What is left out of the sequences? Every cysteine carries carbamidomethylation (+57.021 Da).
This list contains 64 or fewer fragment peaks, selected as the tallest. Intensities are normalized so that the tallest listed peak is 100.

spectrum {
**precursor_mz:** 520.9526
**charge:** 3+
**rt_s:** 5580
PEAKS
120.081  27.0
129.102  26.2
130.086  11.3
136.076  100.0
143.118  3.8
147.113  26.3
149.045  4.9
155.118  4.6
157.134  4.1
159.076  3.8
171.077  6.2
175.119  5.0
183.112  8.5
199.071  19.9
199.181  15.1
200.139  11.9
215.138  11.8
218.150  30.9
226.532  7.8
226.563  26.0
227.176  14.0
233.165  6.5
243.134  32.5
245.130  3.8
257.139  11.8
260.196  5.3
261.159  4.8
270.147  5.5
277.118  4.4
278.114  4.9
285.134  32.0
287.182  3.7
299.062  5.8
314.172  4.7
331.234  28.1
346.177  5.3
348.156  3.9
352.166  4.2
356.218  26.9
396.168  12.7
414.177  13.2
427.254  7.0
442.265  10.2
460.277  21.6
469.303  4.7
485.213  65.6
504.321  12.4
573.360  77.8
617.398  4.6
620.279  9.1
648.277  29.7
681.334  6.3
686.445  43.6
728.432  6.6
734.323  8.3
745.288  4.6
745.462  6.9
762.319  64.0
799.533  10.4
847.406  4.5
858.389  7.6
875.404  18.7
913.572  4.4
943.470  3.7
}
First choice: HFEAYNLLLELAK [moderate] or HFEAYNILLELAK [very weak]
Peak labels, taking the likeliest candidate:
147.11 → y1
218.15 → y2
331.23 → y3
460.28 → y4
573.36 → y5
287.18 → y5++
686.45 → y6
799.53 → y7
913.57 → y8
285.13 → b2
414.18 → b3
485.21 → b4
648.28 → b5
762.32 → b6
875.40 → b7
129.10 → y1-H2O
130.09 → y1-NH3
200.14 → y2-H2O
442.27 → y4-H2O
396.17 → b3-H2O
745.29 → b6-NH3
257.14 → a2
620.28 → a5
734.32 → a6
847.41 → a7
199.18 → internal-LL-CO
215.14 → internal-LE-CO
227.18 → internal-LL
243.13 → internal-LE
277.12 → internal-FE
278.11 → internal-YN
314.17 → internal-ELA
348.16 → internal-FEA
356.22 → internal-LLE
427.25 → internal-LELA
469.30 → internal-LLLE
120.08 → F immonium
136.08 → Y immonium

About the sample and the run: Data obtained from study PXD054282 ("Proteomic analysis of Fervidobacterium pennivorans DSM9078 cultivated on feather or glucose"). Organism of origin: Fervidobacterium pennivorans DSM 9078. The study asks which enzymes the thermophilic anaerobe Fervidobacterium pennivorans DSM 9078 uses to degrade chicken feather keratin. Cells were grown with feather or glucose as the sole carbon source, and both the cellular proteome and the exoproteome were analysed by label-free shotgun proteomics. Sample conditions: strain: DSM 9078; genome: CP003260. Protease used: trypsin. Which instrument? Orbitrap Exploris 480.